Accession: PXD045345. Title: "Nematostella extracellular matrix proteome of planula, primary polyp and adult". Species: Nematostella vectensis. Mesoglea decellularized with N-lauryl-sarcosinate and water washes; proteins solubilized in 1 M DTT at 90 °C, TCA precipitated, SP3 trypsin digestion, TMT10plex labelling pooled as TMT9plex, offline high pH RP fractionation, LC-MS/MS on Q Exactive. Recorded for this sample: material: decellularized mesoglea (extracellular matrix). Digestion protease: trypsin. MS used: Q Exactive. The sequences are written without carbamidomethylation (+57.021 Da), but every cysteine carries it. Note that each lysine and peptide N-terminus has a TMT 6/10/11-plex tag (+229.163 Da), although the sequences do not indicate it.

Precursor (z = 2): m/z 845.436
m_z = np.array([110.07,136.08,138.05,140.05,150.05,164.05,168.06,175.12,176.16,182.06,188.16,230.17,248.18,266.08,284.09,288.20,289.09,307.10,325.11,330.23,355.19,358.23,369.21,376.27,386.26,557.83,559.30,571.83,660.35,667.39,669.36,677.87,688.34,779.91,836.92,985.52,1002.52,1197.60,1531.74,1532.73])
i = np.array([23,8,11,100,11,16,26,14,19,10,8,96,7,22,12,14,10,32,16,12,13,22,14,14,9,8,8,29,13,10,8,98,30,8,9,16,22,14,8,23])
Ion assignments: 1002.52 y6, 358.23 b1 +Q, 559.30 b3 +SN, 688.34 b4 +E, 571.83 b6^2 +PK, 677.87 b8^2 +PD, 669.36 b8-NH3^2, 330.23 a1, 660.35 a4, 836.92 parent-NH3^2, 667.39 int(PKPD), 230.17 whole tag
Shortlist:
* QSNEPKPDWM [high]
Calculated monoisotopic mass: 1688.8598 Da
Share of listed intensity explained: 42%
Taxon: Nematostella vectensis
Residues the ladder does not order: S2-N3, P5-K6, P7-D8, W9-M10